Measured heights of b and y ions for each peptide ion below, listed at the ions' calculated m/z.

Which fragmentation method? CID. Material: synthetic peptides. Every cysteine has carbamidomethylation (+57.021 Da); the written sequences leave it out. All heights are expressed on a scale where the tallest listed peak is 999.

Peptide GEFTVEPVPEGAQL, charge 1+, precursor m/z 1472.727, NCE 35
614.314	999	y6
663.298	10	b6
713.383	30	y7
810.436	709	y8
859.420	140	b8
939.478	310	y9
956.472	20	b9
1038.547	40	y10
1085.515	170	b10
1139.594	50	y11
1142.536	40	b11
1213.573	280	b12
1286.663	50	y12
1341.632	330	b13
1415.705	10	y13

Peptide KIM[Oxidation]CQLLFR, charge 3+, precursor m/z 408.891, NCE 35
175.119	40	y1
218.139	80	y3²⁺
242.186	20	b2
274.681	50	y4²⁺
322.187	460	y2
338.711	20	y5²⁺
339.159	240	b5²⁺
389.222	300	b3
395.701	559	b6²⁺
418.726	80	y6²⁺
435.271	999	y3
452.243	190	b7²⁺
492.244	60	y7²⁺
525.777	30	b8²⁺
548.355	210	y4
549.252	110	b4
677.311	230	b5
790.395	120	b6

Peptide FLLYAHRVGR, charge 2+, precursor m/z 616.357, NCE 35
232.140	83	y2
261.160	583	b2
331.209	250	y3
348.207	166	y6²⁺
374.244	250	b3
429.738	250	y7²⁺
486.280	583	y8²⁺
487.310	333	y4
500.790	83	b8²⁺
529.301	416	b9²⁺
537.307	166	b4
542.822	166	y9²⁺
608.344	999	b5
624.369	166	y5
695.406	250	y6
745.403	333	b6
858.469	166	y7
901.504	250	b7
971.553	166	y8
1057.594	333	b9
1084.637	166	y9

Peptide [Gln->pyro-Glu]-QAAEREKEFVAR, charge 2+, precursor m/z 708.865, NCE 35
246.156	70	y2
254.114	20	b3
345.224	70	y3
383.156	40	b4
398.701	10	b7²⁺
439.740	10	y7²⁺
463.222	50	b8²⁺
492.293	999	y4
517.791	959	y8²⁺
536.757	40	b9²⁺
539.257	230	b5
582.312	40	y9²⁺
586.291	60	b10²⁺
617.831	80	y10²⁺
621.336	300	y5
653.349	10	y11²⁺
668.300	320	b6
749.430	470	y6
796.395	410	b7
878.473	440	y7
925.437	500	b8
1072.506	100	b9
1171.574	160	b10
1242.611	480	b11

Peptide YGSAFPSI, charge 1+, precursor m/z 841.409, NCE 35
308.124	20	b3
316.187	719	y3
379.161	40	b4
463.255	440	y4
526.230	999	b5
534.292	20	y5
621.324	30	y6
623.282	130	b6
710.314	200	b7

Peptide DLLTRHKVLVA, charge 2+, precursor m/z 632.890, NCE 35
229.118	10	b2
432.756	50	b7²⁺
462.293	10	y8²⁺
482.290	120	b8²⁺
518.835	20	y9²⁺
529.371	20	y5
538.832	310	b9²⁺
575.377	60	y10²⁺
588.367	999	b10²⁺
599.351	40	b5
666.430	10	y6
736.410	40	b6
864.505	50	b7
923.578	20	y8
963.573	50	b8

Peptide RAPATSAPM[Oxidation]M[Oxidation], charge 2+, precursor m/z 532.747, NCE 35
166.053	50	y1
228.146	40	b2
313.089	30	y2
328.180	20	b7²⁺
396.235	60	b4
410.141	999	y3
450.224	30	b9²⁺
481.179	70	y4
497.283	120	b5
568.211	80	y5
584.315	70	b6
655.352	949	b7
669.258	80	y6
752.405	20	b8
837.348	70	y8
899.440	160	b9

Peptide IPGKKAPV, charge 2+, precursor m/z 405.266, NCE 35
211.144	40	b2
215.139	70	y2
286.176	20	y3
300.197	70	y6²⁺
346.726	50	b7²⁺
348.724	999	y7²⁺
396.261	360	b4
524.355	20	b5
542.366	10	y5
595.393	50	b6
599.388	150	y6
696.440	60	y7

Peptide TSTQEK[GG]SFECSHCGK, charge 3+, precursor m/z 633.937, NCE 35
189.087	50	b2
204.134	20	y2
290.135	20	b3
364.165	111	y3
374.647	91	y6²⁺
418.193	20	b4
438.707	30	b7²⁺
501.224	71	y4
512.241	30	b8²⁺
512.702	131	y8²⁺
547.236	81	b5
556.218	242	y9²⁺
576.762	151	b9²⁺
588.256	252	y5
656.777	20	b10²⁺
677.287	313	y10²⁺
700.293	20	b11²⁺
741.809	353	y11²⁺
748.286	182	y6
768.823	71	b12²⁺
789.374	40	b6
805.838	293	y12²⁺
848.838	50	b13²⁺
856.362	999	y13²⁺
876.406	40	b7
877.329	151	y7
899.878	172	y14²⁺
1023.474	30	b8
1024.397	20	y8
1111.430	30	y9

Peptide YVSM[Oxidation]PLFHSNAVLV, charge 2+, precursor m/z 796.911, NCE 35
231.170	30	y2
263.139	20	b2
330.239	20	y3
350.171	20	b3
497.206	50	b4
515.319	20	y5
596.776	20	b10²⁺
602.351	10	y6
622.329	30	y11²⁺
632.295	320	b11²⁺
665.845	70	y12²⁺
681.829	999	b12²⁺
707.343	40	b6
715.379	70	y13²⁺
738.371	539	b13²⁺
739.410	559	y7
854.412	40	b7
886.478	50	y8
991.471	40	b8
1078.503	30	b9
1096.615	230	y10
1192.546	30	b10
1243.650	20	y11
1263.583	120	b11
1330.682	50	y12
1362.651	330	b12

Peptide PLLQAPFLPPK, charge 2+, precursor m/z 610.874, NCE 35
211.144	300	b2
244.166	130	y2
324.228	210	b3
341.218	989	y3
449.263	20	y8²⁺
452.287	250	b4
454.302	70	y4
505.805	230	y9²⁺
523.324	310	b5
562.347	40	y10²⁺
601.371	110	y5
620.377	10	b6
698.424	629	y6
767.445	80	b7
769.461	669	y7
880.529	999	b8
897.519	679	y8
977.582	80	b9
1010.603	969	y9
1074.635	20	b10
1123.687	80	y10

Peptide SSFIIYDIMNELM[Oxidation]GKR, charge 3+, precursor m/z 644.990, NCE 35
322.140	70	b3
432.224	20	y7²⁺
435.224	100	b4
497.744	20	y8²⁺
548.308	80	b5
554.286	40	y9²⁺
611.800	70	y10²⁺
620.355	10	y5
693.331	340	y11²⁺
711.371	20	b6
749.873	999	y12²⁺
806.415	669	y13²⁺
863.440	20	y7
879.926	659	b15²⁺
923.466	20	y15²⁺

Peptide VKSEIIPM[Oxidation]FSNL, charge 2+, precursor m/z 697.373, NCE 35
444.245	10	b4
480.245	20	y4
557.329	80	b5
574.805	10	b10²⁺
631.826	20	b11²⁺
670.413	859	b6
724.333	999	y6
837.417	130	y7
914.502	30	b8
950.502	10	y8
1061.570	30	b9
1148.602	30	b10
1166.576	20	y10